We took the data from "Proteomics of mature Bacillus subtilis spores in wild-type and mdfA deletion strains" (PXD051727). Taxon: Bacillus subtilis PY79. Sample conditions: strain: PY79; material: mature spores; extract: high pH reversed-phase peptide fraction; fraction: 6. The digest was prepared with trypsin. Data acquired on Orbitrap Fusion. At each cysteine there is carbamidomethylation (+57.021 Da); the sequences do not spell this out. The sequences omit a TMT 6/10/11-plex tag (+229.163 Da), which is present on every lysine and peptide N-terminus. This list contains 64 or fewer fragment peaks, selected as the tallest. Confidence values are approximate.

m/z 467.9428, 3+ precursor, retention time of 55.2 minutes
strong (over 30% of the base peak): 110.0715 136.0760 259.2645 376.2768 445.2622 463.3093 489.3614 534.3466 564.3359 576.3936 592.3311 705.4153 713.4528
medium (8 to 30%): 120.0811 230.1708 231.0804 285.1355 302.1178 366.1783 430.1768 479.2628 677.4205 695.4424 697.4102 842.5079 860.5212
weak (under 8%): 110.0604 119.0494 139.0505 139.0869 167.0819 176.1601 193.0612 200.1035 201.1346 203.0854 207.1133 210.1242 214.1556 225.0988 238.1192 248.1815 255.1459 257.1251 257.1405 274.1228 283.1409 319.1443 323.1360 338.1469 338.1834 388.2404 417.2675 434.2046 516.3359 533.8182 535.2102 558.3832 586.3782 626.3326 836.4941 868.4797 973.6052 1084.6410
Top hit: GTGFLYASK
ID confidence: 0.99
Modifications: only the fixed ones
Molecular formula: C60[13C]8H106N12[15N]2O17
Calculated mass: 1400.8069 Da
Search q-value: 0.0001
Source protein: Putative cysteine desulfurase IscS 1 (iscS1, O34599)
Residues whose order the peaks leave open: G1-T2
Assignments: 120.08 [imm F], 136.08 [imm Y], 230.17 [whole tag], 376.28 [y1], 388.24 [b2], 417.27 [a3], 445.26 [b3], 463.31 [y2], 516.34 [y3-H2O], 534.35 [y3], 564.34 [a4], 592.33 [b4], 677.42 [a5], 697.41 [y4], 705.42 [b5], 868.48 [b6]